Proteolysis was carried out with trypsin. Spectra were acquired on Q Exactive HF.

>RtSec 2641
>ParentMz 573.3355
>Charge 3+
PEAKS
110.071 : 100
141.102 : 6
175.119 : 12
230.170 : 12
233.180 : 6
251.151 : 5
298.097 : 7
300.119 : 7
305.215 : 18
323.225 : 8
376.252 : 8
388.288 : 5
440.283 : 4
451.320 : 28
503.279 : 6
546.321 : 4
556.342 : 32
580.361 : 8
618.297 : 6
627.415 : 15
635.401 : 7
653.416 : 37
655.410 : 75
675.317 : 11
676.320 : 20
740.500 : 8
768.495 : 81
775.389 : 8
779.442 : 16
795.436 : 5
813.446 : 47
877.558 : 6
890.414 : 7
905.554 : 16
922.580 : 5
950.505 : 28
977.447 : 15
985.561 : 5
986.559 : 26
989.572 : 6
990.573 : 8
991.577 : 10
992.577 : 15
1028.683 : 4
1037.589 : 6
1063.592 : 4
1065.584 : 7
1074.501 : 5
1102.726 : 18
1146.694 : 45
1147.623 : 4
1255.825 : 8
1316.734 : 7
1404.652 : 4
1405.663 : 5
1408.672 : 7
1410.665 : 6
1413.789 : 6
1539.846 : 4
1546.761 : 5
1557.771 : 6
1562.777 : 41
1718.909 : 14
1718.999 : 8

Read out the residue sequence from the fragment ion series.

Precursor: m/z 573.3355; charge: 3+; neutral mass: 1716.985 Da.

y series read C-terminus first; origin at water plus a proton (19.018):
y1 451.320: +432.302 = K(+304.21)
y3 653.416: +202.096 = a gap that could be A + M, or T + T
y4 813.446: +160.030 = C(+57.02)
y5 950.505: +137.059 = H
y6 1063.592: +113.087 = L/I
y 1316.734: +253.142 = a gap that could be P + R
From: last y ion; to: whole peptide (MH+); difference: 401.26 = P with the terminal +304.21

b ladder (N-terminus first), start = proton (1.007):
b 556.342: +555.335 = a gap (residues unknown)
b 655.410: +99.068 = V
b 768.495: +113.085 = L/I
b 905.554: +137.059 = H
b 1065.584: +160.030 = C(+57.02)
Mass difference, last b ion to MH+ minus H2O: 634.40 = a gap (residues unknown)

Between the cleavages of b 556.342 and y 1316.734, by the precursor mass: 154.08 = a gap that could be G + P

The steps fix (+304.21)-P[154.08]VLHC(+57.02)[202.096]K(+304.21), where a mass stands for residues that they leave open. L stands for leucine or isoleucine, which have the same mass.

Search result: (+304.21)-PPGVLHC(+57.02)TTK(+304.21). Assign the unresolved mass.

154.08 = PG (calculated 154.074)
202.096 = TT (calculated 202.095)
The whole peptide comes to 1716.984 Da, against 1716.985 measured.

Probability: 0.99
Ion assignments: 451.320 is y1, 653.416 is y3, 813.446 is y4, 950.505 is y5, 1063.592 is y6, 1316.734 is y9, 556.342 is b3, 655.410 is b4, 768.495 is b5, 905.554 is b6, 1065.584 is b7, 635.401 is y3-H2O, 795.436 is y4-H2O, 627.415 is a4, 740.500 is a5, 877.558 is a6, 1037.589 is a7, 251.151 is internal LH, 298.097 is internal HC(+57.02), 110.071 is imm(H), 305.215 is whole tag